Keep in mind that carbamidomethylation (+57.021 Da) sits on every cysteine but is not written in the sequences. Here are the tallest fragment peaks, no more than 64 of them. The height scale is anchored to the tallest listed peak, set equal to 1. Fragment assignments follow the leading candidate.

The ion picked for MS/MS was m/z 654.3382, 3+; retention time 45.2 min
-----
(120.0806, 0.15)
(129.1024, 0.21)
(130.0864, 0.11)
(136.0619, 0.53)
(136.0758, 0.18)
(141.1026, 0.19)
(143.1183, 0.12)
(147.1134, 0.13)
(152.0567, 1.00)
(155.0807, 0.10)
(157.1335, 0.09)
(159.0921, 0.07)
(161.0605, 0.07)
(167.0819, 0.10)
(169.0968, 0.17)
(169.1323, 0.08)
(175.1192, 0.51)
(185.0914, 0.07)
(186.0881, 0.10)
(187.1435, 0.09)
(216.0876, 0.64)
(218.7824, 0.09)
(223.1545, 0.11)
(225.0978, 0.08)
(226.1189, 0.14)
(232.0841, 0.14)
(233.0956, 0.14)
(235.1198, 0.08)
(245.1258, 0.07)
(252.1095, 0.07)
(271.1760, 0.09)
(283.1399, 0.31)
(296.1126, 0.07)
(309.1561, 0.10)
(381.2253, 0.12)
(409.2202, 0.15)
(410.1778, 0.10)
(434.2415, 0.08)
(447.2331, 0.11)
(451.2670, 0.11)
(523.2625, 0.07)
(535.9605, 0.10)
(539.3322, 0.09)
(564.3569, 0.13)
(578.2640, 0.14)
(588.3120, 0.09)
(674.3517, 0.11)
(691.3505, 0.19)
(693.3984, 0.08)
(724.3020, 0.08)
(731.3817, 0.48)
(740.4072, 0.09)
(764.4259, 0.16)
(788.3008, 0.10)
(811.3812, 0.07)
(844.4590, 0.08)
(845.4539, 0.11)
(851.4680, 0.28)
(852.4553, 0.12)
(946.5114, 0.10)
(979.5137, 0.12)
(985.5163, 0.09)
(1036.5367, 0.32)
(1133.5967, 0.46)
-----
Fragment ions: y1+ +R (175.12), y3+ +YL (451.27), y4+ +I (564.36), y5+ +E (693.40), y6+ +A (764.43), y7+ +S (851.47), y8+ +Q (979.51), y9+ +G (1036.54), y10+ +P (1133.60), b2+ +PA (169.10), b3+ +N (283.14), b6+ +HSA (578.26), b7+ +L (691.35), y2-NH3+ (271.18), y3-NH3+ (434.24), b8-NH3+ (811.38), a2+ (141.10), HSAL internal (409.22), ANHS internal (410.18), imm(Y) (136.08)
Sequence: PANHSALHPGQSAEIYLR
Est. probability: 0.99
PTMs: none | Calculated monoisotopic mass: 1959.9915 Da | Error: +0.6 ppm | Explained intensity: 36% | Backbone bonds with an ion: 13 of 17 | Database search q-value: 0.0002 | Protein match: Phenylalanine--tRNA ligase beta subunit (pheT, B4ETL1)

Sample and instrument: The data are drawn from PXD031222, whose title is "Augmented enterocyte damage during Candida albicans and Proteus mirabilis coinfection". Organisms in this study: Candida albicans and Proteus mirabilis HI4320. Sample conditions: strain: HI4320; medium: KBM cell culture medium; treatment: none (unconditioned medium); time: 5 h. Enzyme used for proteolysis: trypsin. Spectra were acquired on Q Exactive HF.